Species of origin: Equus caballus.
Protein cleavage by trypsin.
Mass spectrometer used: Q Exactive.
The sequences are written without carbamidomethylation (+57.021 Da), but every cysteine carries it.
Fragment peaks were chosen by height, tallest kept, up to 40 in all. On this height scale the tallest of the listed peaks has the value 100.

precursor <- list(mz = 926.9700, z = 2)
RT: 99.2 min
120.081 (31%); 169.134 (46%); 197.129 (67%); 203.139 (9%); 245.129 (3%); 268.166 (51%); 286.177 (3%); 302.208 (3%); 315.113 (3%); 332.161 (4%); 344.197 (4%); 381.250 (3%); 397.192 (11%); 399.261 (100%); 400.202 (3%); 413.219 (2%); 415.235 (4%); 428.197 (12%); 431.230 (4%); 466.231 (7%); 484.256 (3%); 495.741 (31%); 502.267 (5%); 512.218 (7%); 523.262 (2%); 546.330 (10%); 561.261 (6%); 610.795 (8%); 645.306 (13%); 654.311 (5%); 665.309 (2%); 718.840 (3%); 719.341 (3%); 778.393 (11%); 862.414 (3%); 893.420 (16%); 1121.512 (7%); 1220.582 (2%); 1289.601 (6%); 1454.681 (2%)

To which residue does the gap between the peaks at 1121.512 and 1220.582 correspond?
It works out to 99.070, which fits valine (V) (residue mass 99.068).

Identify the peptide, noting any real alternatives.
LPGCPPGVDPMVSFPVAL - 99%

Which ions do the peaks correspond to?
120.081 imm F
169.134 int PV-CO
197.129 int PV
203.139 y2
245.129 int FP
268.166 b3
302.208 y3
315.113 int PGC
332.161 int SFP
344.197 int FPV
381.250 y4-H2O
399.261 y4
400.202 a4
415.235 int FPVA
428.197 b4
431.230 int VSFP
466.231 int PPGVD
546.330 y5
778.393 b8
893.420 b9
1121.512 b11
1220.582 b12
1289.601 b13-H2O
1454.681 b14

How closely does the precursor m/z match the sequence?
From the calculated m/z, 926.9704, an error of -0.5 ppm follows.